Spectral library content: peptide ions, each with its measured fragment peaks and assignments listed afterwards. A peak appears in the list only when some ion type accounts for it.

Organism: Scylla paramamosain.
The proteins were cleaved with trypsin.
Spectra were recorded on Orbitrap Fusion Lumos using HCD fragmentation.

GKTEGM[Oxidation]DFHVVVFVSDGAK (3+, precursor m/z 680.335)
129.102	100% "y1-18"
110.071	50% "H immonium"
275.172	23% "y3"
120.081	22% "F immonium"
186.124	21% "b2"
147.113	18% "y1"
477.231	17% "y5"
130.086	15% "y1-17"
199.144	13% "internal VV"
219.149	11% "internal VF-28"
285.135	9% "internal FH"
247.144	9% "internal VF"
390.199	8% "y4"
260.088	7% "internal SDG"
723.368	7% "y7"
169.097	7% "b2-17"
346.213	7% "internal VVF"
218.150	7% "y2"
171.149	6% "internal VV-28"
209.140	6% "internal HV-28"
237.135	6% "internal HV"
576.299	6% "y6"
203.103	6% "internal TE-28"
231.098	6% "internal TE"
921.504	5% "y9"
384.204	5% "internal FHV"
822.436	4% "y8"
320.092	4% "internal GM[Oxidation]D"
298.213	4% "internal VVV"
257.140	3% "internal FH-28"
336.203	3% "internal HVV"
288.119	3% "internal TEG"
203.066	3% "internal SD"
331.125	3% "internal SDGA"
400.162	3% "internal DFH"
510.217	3% "b9(2+)"
287.172	3% "b3"
1020.574	3% "y10"
459.220	2% "y5-18"
200.140	2% "y2-18"
445.281	2% "internal VVVF"
735.295	2% "b7"
187.108	2% "internal VS"
How sure: high

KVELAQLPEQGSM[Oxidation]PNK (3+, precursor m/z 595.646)
129.102	100% "y1-18"
358.208	71% "y3"
101.071	43% "Q immonium"
313.187	39% "internal LAQ"
541.334	35% "b5"
669.394	28% "b6"
470.297	25% "b4"
341.181	25% "y3-17"
355.161	25% "internal PEQ"
147.113	24% "y1"
585.299	23% "y6-64"
939.452	22% "y9-64"
261.156	21% "y2"
130.086	19% "y1-17"
339.203	17% "b3-18"
244.129	17% "y2-17"
357.213	17% "b3"
102.055	16% "E immonium"
513.339	15% "a5"
649.297	14% "y6"
842.397	14% "y8-64"
441.246	14% "y4-64"
426.271	12% "internal LAQL"
782.477	12% "b7"
How sure: high